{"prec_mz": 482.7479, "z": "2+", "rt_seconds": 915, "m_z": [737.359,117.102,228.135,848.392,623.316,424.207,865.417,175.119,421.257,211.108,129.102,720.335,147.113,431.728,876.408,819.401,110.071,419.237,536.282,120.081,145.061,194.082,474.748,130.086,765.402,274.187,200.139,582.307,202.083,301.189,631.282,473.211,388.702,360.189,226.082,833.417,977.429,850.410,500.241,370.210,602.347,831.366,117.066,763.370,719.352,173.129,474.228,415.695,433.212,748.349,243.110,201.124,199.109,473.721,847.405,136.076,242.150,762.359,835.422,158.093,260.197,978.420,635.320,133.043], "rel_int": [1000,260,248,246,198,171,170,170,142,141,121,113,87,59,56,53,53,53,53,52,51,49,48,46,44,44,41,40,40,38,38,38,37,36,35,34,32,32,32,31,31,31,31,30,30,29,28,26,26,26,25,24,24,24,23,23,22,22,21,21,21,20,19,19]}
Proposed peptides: {"VQNSDFVR": "99%"}
Formula: C41H65N13O14
Theoretical neutral mass: 963.4774 Da
Mass error: +4.0 ppm
Share of listed intensity explained: 62%
Protein match: Peptidyl-prolyl cis-trans isomerase FKBP10 (Fkbp10, Q61576)
Taxon: Mus musculus
Termini: one end was not made by the enzyme
Order not shown by the fragments: none
Fragment assignments: y1 +R at 175.119, y2 +V at 274.187, y3 +F at 421.257, y4 +D at 536.282, y5 +S at 623.316, y6 +N at 737.359, y7 +Q at 865.417, y7^2 at 433.212, b2 +VQ at 228.135, y1-NH3 at 158.093, y6-H2O at 719.352, y6-NH3 at 720.335, y7-H2O at 847.405, y7-NH3 at 848.392, y7-H2O^2 at 424.207, b2-NH3 at 211.108, a2 at 200.139, precursor-NH3^2 at 474.228, int(NS) at 202.083, int(QN) at 243.110, immonium F at 120.081

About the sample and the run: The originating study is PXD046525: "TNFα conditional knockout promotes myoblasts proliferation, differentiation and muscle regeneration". The biological source of the sample is Mus musculus. Sample conditions: material: primary myoblasts; genotype: floxed control (Tnf flox); time: 2 days differentiation; extract: cytoplasmic protein fraction. Protease: trypsin. Instrument: Orbitrap Exploris 480 (fragmentation by HCD).